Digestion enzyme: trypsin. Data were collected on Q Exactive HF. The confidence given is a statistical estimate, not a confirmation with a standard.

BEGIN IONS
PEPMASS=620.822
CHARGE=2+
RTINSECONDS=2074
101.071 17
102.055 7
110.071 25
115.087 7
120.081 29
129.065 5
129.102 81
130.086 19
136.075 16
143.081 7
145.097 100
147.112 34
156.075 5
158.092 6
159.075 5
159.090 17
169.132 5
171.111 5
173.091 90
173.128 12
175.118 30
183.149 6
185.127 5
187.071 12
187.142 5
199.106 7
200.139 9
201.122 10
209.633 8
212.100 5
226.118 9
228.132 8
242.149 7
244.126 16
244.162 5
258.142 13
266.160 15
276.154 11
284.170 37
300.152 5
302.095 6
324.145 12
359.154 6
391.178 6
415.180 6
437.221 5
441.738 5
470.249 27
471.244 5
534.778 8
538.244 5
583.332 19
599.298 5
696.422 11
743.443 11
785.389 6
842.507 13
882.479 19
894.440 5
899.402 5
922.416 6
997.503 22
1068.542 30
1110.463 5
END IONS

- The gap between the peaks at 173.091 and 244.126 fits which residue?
  Difference 71.035, in line with alanine (A) (residue mass 71.037).

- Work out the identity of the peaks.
  y_1 +K 147.112, y_2 +H 284.170, y_3 +W 470.249, y_4 +L 583.332, y_5 +I 696.422, y_7 +GE 882.479, y_7(2+) 441.738, y_8 +D 997.503, y_9 +A 1068.542, y_9(2+) 534.778, b_2 +TA 173.091, b_3 +A 244.126, b_4 +D 359.154, y_1-H2O 129.102, y_1-NH3 130.086, y_2-H2O 266.160, b_3-H2O 226.118, a_2 145.097, int AA-CO 115.087, int AA 143.081, int AD-CO 159.075, int AD 187.071, int GEI 300.152, int DGE 302.095, int WH 324.145, int DGEI 415.180, Imm-E 102.055, Imm-H 110.071, Imm-W 159.090

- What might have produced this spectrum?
  TAADGEILWHK
Certainty: almost certain, 99%
Could also be: none found

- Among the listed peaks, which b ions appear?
  b2, b3 and b4.